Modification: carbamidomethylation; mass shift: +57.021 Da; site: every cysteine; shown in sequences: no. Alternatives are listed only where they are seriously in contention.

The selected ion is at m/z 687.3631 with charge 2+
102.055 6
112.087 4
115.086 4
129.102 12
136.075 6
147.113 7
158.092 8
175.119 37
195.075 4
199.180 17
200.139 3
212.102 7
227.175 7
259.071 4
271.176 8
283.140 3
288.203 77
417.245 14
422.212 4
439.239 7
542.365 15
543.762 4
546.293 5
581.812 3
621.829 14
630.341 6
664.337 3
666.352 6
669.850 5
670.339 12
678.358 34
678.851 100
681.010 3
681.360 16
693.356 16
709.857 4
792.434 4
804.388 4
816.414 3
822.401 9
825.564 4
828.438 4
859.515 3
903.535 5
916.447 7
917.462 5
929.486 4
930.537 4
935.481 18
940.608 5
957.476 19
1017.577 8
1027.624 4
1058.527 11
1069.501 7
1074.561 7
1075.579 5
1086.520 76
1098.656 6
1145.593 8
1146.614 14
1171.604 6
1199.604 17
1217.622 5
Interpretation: NPARLEFEELR
Conf.: 99%
Chemical formula: C60H96N18O19 | Mass error: +1.3 ppm | Bond coverage: 10 of 10 | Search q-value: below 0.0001 | Neutral mass: 1372.712 Da | Residues the ladder does not order: none
Ion assignments:
E immonium: 102.06
R-NH3 immonium: 112.09
y1-NH3+: 158.09
y1+: 175.12
b2-NH3+: 195.08
b2+: 212.10
y2-NH3+: 271.18
b3+: 283.14
y2+: 288.20
y3+: 417.25
b4-NH3+: 422.21
b4+: 439.24
b9++: 543.76
y4+: 546.29
y9++: 581.81
y10-NH3++: 621.83
y10++: 630.34
b6-NH3+: 664.34
p-H2O++: 678.36
p-NH3++: 678.85
b6+: 681.36
y5+: 693.36
y6-H2O+: 804.39
y6+: 822.40
b7+: 828.44
y7-H2O+: 917.46
a8+: 929.49
y7+: 935.48
b8+: 957.48
a9+: 1058.53
b9-NH3+: 1069.50
y8-NH3+: 1074.56
b9+: 1086.52
y9-NH3+: 1145.59
a10+: 1171.60
b10+: 1199.60

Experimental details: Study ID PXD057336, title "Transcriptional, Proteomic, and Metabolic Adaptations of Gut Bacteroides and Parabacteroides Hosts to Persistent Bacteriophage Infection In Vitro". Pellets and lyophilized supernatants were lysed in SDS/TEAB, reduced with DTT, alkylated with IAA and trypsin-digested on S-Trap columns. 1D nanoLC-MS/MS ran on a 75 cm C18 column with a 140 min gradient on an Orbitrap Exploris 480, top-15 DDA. The protein sample was treated with trypsin for digestion. Spectra were acquired by HCD fragmentation; the instrument was Orbitrap Exploris 480.